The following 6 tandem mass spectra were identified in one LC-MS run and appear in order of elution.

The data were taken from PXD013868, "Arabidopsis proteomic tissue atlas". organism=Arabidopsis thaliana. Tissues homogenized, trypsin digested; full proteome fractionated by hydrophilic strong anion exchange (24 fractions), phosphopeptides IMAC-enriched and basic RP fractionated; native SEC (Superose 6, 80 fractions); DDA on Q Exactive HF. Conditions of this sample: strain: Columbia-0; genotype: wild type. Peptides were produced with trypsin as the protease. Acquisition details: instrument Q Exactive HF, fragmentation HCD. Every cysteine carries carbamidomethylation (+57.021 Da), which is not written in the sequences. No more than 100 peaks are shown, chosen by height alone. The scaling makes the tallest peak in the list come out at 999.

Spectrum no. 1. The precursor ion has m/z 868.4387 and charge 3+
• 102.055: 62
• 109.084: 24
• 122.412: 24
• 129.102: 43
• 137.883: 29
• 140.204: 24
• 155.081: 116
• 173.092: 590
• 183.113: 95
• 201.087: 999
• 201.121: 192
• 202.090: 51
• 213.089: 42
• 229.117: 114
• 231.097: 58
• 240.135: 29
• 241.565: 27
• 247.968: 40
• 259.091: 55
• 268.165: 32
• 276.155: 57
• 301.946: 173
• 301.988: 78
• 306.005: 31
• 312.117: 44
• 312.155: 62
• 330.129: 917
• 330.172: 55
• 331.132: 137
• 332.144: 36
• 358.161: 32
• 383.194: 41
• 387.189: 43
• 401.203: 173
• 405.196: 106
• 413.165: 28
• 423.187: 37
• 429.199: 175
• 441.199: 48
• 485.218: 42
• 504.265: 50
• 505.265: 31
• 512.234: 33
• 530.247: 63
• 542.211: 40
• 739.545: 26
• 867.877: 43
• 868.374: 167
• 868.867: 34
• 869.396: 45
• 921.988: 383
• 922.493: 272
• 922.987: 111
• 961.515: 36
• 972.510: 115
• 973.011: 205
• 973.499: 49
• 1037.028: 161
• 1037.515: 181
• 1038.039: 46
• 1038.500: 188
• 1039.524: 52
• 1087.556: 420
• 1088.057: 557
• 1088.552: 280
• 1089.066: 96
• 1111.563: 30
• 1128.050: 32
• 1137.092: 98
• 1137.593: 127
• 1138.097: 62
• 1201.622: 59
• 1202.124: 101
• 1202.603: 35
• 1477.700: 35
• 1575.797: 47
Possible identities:
#1 AEEVTETPAVVEEEKKTEVVEEK with an M+1 precursor	high, 99%
Modified residues: none | Elemental formula: C111H184N26O45 | Theoretical neutral mass: 2601.2909 Da | Protein: Cytosolic calcium-binding protein 2 (CCaP2, O65370) | Taxon: Arabidopsis thaliana
Interpreted peaks: immonium E (102.055); y1-H2O (129.102); a2 (173.092); b2 (201.087); b2 iso1 (202.090); internal-EV (229.117); internal-TE (231.097); internal-EE (259.091); internal-PAV (268.165); y2 (276.155); b3-H2O (312.117); b3 (330.129); b3 iso1 (331.132); internal-TET (332.144); internal-EEV (358.161); y3-H2O (387.189); a4 (401.203); y3 (405.196); b4 (429.199); y4 (504.265); y4 iso1 (505.265); b5-H2O (512.234); b5 (530.247); y16 2+ (921.988); y16 2+ iso1 (922.493); y16 2+ iso2 (922.987); y8 (961.515); y17 2+ (972.510); y17 2+ iso1 (973.011); y18 2+ (1037.028); y19 2+ (1087.556); y19 2+ iso1 (1088.057); y19 2+ iso2 (1088.552); y20 2+ (1137.092); y20 2+ iso1 (1137.593); y20 2+ iso2 (1138.097); y21 2+ (1201.622); y21 2+ iso1 (1202.124); y13 (1575.797)

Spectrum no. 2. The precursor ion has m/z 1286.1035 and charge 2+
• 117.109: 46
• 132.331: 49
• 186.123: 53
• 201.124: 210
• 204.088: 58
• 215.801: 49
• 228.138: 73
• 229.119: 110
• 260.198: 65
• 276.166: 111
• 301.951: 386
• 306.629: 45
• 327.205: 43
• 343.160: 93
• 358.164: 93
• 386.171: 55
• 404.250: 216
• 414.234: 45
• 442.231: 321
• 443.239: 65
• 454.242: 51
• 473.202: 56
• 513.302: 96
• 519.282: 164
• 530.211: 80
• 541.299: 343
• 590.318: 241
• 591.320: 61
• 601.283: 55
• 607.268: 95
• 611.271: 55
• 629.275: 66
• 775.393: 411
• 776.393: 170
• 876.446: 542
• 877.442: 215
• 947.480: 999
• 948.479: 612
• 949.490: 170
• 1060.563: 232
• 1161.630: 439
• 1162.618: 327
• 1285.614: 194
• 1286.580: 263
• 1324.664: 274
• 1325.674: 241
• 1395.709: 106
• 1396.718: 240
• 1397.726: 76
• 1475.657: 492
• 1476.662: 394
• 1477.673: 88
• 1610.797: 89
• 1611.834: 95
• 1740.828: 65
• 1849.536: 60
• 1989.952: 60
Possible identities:
#1 DLEN(deam)GVNSESQAYTIATGQADGSLK with an M+2 precursor	fairly high, 90%
Modified residues: deamidation on N4 | Elemental formula: C106H169N29O45 | Theoretical neutral mass: 2568.1827 Da
Interpreted peaks: a2 (201.124); b2 (229.119); y2 (260.198); b3 (358.164); y4 (404.250); y5 (519.282); b5 (530.211); y6 (590.318); y6 iso1 (591.320); a6 (601.283); b6-H2O (611.271); b6 (629.275); y8 (775.393); y8 iso1 (776.393); y9 (876.446); y9 iso1 (877.442); y10 (947.480); y10 iso1 (948.479); y10 iso2 (949.490); y11 (1060.563); y12 (1161.630); y13 (1324.664); y13 iso1 (1325.674); y14 (1395.709); y14 iso1 (1396.718); y14 iso2 (1397.726); y16 (1610.797)

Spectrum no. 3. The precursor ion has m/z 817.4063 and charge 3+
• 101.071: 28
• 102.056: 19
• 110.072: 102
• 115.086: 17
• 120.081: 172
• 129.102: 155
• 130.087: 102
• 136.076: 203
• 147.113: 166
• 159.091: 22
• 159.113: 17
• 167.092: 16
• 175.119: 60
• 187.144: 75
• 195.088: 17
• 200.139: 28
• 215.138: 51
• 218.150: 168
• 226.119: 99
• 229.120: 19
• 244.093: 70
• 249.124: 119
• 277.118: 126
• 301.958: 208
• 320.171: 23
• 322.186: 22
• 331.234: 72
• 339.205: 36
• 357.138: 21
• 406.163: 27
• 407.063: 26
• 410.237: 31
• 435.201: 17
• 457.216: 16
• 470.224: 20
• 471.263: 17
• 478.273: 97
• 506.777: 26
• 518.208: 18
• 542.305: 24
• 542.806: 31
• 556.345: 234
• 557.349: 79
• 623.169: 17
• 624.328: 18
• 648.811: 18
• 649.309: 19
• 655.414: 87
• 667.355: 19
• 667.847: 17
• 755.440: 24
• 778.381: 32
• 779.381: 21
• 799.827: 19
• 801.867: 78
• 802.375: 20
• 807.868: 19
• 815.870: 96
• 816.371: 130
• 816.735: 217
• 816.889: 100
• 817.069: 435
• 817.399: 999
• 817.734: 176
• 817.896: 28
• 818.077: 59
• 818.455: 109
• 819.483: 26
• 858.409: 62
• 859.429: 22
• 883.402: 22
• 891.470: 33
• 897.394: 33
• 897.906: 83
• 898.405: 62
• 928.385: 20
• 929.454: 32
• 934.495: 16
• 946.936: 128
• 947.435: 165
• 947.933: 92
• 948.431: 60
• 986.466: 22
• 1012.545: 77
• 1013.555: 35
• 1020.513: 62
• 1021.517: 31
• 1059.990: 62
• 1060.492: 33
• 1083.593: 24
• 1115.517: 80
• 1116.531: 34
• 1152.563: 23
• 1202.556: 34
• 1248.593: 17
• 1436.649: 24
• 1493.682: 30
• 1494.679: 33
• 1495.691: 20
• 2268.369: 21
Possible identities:
#1 YRDFYIAGESYAGHYVPQLAK with an M+2 precursor	high, 99%
Modified residues: none | Elemental formula: C115H162N28O32 | Theoretical neutral mass: 2447.1910 Da
Interpreted peaks: immonium Q (101.071); immonium E (102.056); immonium H (110.072); immonium F (120.081); y1-H2O (129.102); y1-NH3 (130.087); immonium Y (136.076); y1 (147.113); internal-GH-CO (167.092); internal-GH (195.088); y2-H2O (200.139); y2 (218.150); internal-PQ (226.119); b2 (320.171); y3 (331.234); internal-PQL (339.205); internal-PQLA (410.237); b3 (435.201); y8 2+ (478.273); y9 2+ (506.777); y10 2+ (542.305); y10 2+ iso1 (542.806); y5 (556.345); y5 iso1 (557.349); y6 (655.414); y12 2+ (667.355); p 3+ (816.735); p 3+ iso1 (817.069); p 3+ iso2 (817.399); p 3+ iso3 (817.734); b6 (858.409); b15 2+ (897.394); b7 (929.454); b16 2+ (946.936); b16 2+ iso1 (947.435); b16 2+ iso2 (947.933); b16 2+ iso3 (948.431); b8 (986.466); y9 (1012.545); y9 iso1 (1013.555); y10 (1083.593); b9 (1115.517); b10 (1202.556); b12 (1436.649); b13 (1493.682); b13 iso1 (1494.679); b13 iso2 (1495.691)

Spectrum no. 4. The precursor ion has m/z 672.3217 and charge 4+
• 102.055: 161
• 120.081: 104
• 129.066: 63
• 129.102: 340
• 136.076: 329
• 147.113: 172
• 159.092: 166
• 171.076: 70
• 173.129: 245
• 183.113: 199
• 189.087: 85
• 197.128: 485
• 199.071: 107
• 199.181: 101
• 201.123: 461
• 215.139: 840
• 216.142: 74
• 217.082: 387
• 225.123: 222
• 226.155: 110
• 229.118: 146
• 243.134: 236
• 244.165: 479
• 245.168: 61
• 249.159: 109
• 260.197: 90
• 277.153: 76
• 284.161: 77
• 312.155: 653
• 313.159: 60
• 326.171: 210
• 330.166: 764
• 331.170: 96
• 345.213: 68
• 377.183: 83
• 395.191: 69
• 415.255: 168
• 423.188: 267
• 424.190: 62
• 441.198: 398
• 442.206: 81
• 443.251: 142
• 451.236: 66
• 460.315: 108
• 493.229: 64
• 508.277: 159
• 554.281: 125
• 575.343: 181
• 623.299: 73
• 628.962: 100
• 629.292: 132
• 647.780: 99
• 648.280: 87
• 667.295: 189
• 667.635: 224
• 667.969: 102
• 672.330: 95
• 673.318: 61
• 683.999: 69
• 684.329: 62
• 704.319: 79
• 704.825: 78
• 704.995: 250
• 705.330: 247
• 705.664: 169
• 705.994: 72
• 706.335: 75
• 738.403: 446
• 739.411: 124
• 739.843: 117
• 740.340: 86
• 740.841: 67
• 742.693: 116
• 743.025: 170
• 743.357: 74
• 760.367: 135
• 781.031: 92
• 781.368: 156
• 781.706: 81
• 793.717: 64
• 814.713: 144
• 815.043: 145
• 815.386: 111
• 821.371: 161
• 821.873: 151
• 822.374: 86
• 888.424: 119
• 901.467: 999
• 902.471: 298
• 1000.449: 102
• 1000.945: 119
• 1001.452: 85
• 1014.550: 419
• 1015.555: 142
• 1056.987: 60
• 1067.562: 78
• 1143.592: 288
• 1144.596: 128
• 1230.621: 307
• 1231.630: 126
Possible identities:
#1 ELTDLIDDKYAIM(ox)CVQHDYTPK with an M+2 precursor	high, 99%
Modified residues: oxidation on M13 | Elemental formula: C117H182N28O40S2 | Theoretical neutral mass: 2683.2510 Da
Interpreted peaks: a1 (102.055); y1-H2O (129.102); immonium Y (136.076); y1 (147.113); a2 (215.139); a2 iso1 (216.142); b2-H2O (225.123); y2-H2O (226.155); b2 (243.134); y2 (244.165); y2 iso1 (245.168); y5 2+ (312.155); b3-H2O (326.171); internal-LTD (330.166); internal-LTD iso1 (331.170); y3 (345.213); b4-H2O (441.198); internal-LTDL (443.251); y4 (508.277); b5-H2O (554.281); y5 (623.299); y15 3+ (628.962); y15 3+ iso1 (629.292); y10 2+ (647.780); y10 2+ iso1 (648.280); y16 3+ (667.295); y16 3+ iso1 (667.635); y16 3+ iso2 (667.969); y11 2+ (704.319); y11 2+ iso1 (704.825); y17 3+ (704.995); y17 3+ iso1 (705.330); y17 3+ iso2 (705.664); y17 3+ iso3 (705.994); y12 2+ (739.843); y12 2+ iso1 (740.340); y12 2+ iso2 (740.841); y18 3+ (742.693); y18 3+ iso1 (743.025); y18 3+ iso2 (743.357); y6 (760.367); y19 3+ (781.031); y19 3+ iso1 (781.368); y19 3+ iso2 (781.706); y20 3+ (814.713); y20 3+ iso1 (815.043); y13 2+ (821.371); y13 2+ iso1 (821.873); y13 2+ iso2 (822.374); y7 (888.424); y16 2+ (1000.449); y16 2+ iso1 (1000.945); y16 2+ iso2 (1001.452); y17 2+ (1056.987)

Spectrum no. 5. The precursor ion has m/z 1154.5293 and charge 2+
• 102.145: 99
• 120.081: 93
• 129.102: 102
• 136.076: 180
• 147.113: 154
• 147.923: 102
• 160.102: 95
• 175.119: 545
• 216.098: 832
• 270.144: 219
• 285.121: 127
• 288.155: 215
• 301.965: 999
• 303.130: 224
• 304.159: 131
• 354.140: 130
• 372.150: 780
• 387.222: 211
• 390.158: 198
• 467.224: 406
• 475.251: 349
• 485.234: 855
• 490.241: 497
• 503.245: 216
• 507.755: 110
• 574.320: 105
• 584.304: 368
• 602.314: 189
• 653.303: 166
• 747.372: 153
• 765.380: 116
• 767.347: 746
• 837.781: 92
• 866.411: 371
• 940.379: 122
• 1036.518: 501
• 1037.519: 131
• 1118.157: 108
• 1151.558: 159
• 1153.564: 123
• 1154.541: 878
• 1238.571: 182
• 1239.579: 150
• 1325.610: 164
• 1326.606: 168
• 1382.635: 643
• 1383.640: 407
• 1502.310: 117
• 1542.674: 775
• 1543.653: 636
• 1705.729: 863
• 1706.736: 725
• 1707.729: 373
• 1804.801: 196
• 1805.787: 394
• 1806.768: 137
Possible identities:
#1 SQSSIVYCGSSDGLVNYWER with an M+1 precursor	high, 99%
Modified residues: only the fixed ones | Elemental formula: C99H147N27O35S | Theoretical neutral mass: 2306.0274 Da
Interpreted peaks: immonium Y (136.076); y1 (175.119); b2 (216.098); internal-SSI-H2O (270.144); b3-H2O (285.121); internal-SSI (288.155); b3 (303.130); y2 (304.159); b4-H2O (372.150); internal-SSIV (387.222); b4 (390.158); a5 (475.251); b5-H2O (485.234); y3 (490.241); b5 (503.245); a6 (574.320); b6-H2O (584.304); b6 (602.314); y4 (653.303); b7-H2O (747.372); b7 (765.380); y5 (767.347); y6 (866.411); y8 (1036.518); y8 iso1 (1037.519); y9 (1151.558); y10 (1238.571); y10 iso1 (1239.579); y11 (1325.610); y11 iso1 (1326.606); y12 (1382.635); y12 iso1 (1383.640); y13 (1542.674); y14 (1705.729); y14 iso1 (1706.736); y14 iso2 (1707.729); y15 (1804.801)

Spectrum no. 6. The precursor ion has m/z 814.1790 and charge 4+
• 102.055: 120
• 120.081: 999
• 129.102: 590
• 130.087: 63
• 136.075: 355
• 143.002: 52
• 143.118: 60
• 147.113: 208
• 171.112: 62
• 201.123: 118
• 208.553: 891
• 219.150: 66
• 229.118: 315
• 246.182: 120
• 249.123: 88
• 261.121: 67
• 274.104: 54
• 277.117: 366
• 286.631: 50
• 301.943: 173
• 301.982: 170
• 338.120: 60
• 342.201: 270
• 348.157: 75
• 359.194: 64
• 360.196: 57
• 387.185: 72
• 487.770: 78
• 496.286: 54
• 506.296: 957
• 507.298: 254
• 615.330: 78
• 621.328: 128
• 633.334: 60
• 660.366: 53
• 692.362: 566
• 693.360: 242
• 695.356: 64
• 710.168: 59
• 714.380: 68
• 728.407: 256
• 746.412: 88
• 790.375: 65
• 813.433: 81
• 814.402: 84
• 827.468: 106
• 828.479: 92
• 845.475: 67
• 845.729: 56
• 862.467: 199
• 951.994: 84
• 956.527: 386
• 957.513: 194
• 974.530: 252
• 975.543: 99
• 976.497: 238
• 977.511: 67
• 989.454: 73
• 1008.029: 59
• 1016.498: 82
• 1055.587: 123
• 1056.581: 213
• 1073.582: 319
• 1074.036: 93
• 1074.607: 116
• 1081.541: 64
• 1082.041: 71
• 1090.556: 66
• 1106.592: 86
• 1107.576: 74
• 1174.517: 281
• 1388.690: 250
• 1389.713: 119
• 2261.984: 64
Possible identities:
#1 EPVAHVLVEVFEASDLKPSDLNGLADPYVK with an M+2 precursor	high, 98%
Modified residues: none | Elemental formula: C148H231N35O47 | Theoretical neutral mass: 3250.6762 Da
Interpreted peaks: a1 (102.055); immonium F (120.081); y1-H2O (129.102); y1-NH3 (130.087); immonium Y (136.075); internal-VA-CO (143.118); y1 (147.113); internal-VA (171.112); internal-VE-CO (201.123); internal-VE (229.118); y2 (246.182); internal-FE-CO (249.123); internal-PY (261.121); internal-ASD (274.104); internal-FE (277.117); internal-LVE (342.201); internal-FEA (348.157); internal-ASDL (387.185); b9 2+ (487.770); y4 (506.296); y4 iso1 (507.298); b6-H2O (615.330); y5 (621.328); b6 (633.334); y6 (692.362); y6 iso1 (693.360); b7-H2O (728.407); b7 (746.412); b8-H2O (827.468); b8-H2O iso1 (828.479); b8 (845.475); y8 (862.467); y18 2+ (951.994); b9-H2O (956.527); b9 (974.530); y9 (976.497); y19 2+ (1016.498); b10-H2O (1055.587); b10 (1073.582); y20-NH3 2+ (1081.541); y20-NH3 2+ iso1 (1082.041); y13 (1388.690)